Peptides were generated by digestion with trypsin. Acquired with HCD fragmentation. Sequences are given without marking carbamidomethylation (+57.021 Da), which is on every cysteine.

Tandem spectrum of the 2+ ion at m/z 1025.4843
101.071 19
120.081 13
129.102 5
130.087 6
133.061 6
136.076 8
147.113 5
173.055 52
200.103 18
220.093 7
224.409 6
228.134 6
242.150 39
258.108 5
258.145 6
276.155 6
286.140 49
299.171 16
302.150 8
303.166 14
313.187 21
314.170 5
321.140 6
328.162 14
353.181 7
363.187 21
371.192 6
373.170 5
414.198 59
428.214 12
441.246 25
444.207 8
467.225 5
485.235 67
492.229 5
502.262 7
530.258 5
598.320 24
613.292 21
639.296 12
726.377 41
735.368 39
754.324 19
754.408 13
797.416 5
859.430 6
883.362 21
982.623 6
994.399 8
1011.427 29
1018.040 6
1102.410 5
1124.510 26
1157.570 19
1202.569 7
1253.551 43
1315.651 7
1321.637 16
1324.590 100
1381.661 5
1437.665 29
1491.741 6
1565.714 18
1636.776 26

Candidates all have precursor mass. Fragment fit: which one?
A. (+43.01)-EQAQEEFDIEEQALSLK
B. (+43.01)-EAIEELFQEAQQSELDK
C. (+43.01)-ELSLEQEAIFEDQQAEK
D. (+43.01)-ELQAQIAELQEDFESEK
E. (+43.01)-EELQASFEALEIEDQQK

(+43.01)-ELQAQIAELQEDFESEK, option D.

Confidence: 0.99
Fragment ions: 101.071 [Imm-Q], 120.081 [Imm-F], 129.102 [y1-H2O], 130.087 [y1-NH3], 147.113 [y1], 173.055 [b1], 200.103 [internal QA], 242.150 [internal LQ], 258.108 [internal QE], 258.145 [a2], 276.155 [y2], 286.140 [b2], 313.187 [internal LQA], 314.170 [internal IAE], 328.162 [internal QAQ], 353.181 [internal ELQ-H2O], 363.187 [y3], 371.192 [internal ELQ], 414.198 [b3], 441.246 [internal LQAQ], 467.225 [b4-H2O], 485.235 [b4], 492.229 [y4], 613.292 [b5], 639.296 [y5], 726.377 [b6], 754.324 [y6], 797.416 [b7], 883.362 [y7], 994.399 [y8-NH3], 1011.427 [y8], 1124.510 [y9], 1253.551 [y10], 1324.590 [y11], 1437.665 [y12], 1636.776 [y14]